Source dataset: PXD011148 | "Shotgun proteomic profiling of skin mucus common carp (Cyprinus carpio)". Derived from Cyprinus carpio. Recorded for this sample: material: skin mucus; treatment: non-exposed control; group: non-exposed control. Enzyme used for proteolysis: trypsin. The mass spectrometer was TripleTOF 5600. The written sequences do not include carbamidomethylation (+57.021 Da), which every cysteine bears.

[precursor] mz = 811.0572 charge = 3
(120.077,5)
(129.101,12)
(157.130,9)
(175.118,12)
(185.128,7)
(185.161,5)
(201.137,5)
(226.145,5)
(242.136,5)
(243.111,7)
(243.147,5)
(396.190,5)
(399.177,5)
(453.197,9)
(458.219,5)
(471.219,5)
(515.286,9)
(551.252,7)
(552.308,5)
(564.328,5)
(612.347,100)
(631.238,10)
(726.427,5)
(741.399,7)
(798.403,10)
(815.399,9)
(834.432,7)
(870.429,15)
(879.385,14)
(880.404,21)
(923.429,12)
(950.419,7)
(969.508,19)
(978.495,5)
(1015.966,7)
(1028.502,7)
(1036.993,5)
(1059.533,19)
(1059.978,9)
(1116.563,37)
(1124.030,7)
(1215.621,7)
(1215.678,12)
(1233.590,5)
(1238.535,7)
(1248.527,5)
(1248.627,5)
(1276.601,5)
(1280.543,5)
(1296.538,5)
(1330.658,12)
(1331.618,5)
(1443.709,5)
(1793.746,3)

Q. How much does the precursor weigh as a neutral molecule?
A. It comes to 2430.150 Da, via (m/z − 1.00728) × 3.

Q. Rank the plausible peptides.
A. ALESGQCGGAGLDVFVEEPPKDR, 0.99

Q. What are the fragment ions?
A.
* 175.12 = y1
* 185.13 = b2
* 453.20 = internal-EEPP
* 458.22 = b5
* 515.29 = y4
* 612.35 = y5
* 741.40 = y6
* 834.43 = y16-H2O 2+
* 870.43 = y7
* 923.43 = y17 2+
* 969.51 = y8
* 1015.97 = y19 2+
* 1116.56 = y9
* 1124.03 = y21 2+
* 1215.62 = y10
* 1330.66 = y11

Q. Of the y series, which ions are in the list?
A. y1, y4, y5, y6, y7, y8, y9, y10, y11, y17, y19 and y21.

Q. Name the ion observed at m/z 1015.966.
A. The ion y19 2+ accounts for m/z 1015.966: the last 19 residues (GQCGGAGLDVFVEEPPKDR), charge 2+.

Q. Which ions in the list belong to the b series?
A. b2 and b5.

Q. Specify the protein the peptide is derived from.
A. D-3-phosphoglycerate dehydrogenase (A0A8C1PC67), residues 250 to 272; the same sequence is also encoded elsewhere (other genes: 8).